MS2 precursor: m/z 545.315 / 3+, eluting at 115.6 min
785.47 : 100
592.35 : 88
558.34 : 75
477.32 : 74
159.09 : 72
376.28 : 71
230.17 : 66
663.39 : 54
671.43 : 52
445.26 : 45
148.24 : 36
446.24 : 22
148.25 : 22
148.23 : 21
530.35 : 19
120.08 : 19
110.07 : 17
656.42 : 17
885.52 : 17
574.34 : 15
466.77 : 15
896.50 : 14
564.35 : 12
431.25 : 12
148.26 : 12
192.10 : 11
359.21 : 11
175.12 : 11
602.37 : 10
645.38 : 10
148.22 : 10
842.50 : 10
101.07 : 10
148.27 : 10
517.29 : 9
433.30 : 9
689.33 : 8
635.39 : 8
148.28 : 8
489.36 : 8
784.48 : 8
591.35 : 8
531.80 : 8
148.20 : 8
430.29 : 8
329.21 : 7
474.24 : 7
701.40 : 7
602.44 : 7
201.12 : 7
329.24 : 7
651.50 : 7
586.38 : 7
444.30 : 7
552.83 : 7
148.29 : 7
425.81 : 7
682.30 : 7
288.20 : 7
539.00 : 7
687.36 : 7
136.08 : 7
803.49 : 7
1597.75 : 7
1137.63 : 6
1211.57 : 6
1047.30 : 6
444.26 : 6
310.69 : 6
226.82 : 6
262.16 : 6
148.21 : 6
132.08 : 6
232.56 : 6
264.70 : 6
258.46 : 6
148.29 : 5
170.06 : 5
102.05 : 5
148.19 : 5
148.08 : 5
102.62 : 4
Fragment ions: 376.28 -> y1 +K(tmt) | 477.32 -> y2 +T | 592.35 -> y3 +D | 663.39 -> y4 +A | 445.26 -> b2 +(tmt)-SQ | 558.34 -> b3 +L | 671.43 -> b4 +L | 785.47 -> b5 +N | 574.34 -> y3-H2O | 645.38 -> y4-H2O | 530.35 -> a3 | 101.07 -> imm(Q) | 159.09 -> imm(W) | 230.17 -> cleaved tag
Hits: {"(tmt)-SQLLNWADTK(tmt)": "99%"}
Formula: C68[13C]8H122N16[15N]2O21
Monoisotopic mass: 1632.9241 Da
Matched intensity: 54%
Backbone bonds with an ion: 8 of 9
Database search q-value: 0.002
Species: Felis catus
Observed mass: 1632.923 Da
Order taken from the database: S1-Q2

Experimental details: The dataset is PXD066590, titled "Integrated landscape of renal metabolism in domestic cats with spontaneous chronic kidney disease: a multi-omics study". Organism: Felis catus. Sample details: material: kidney medulla. The sample was digested using trypsin. Recorded on Orbitrap Fusion Lumos.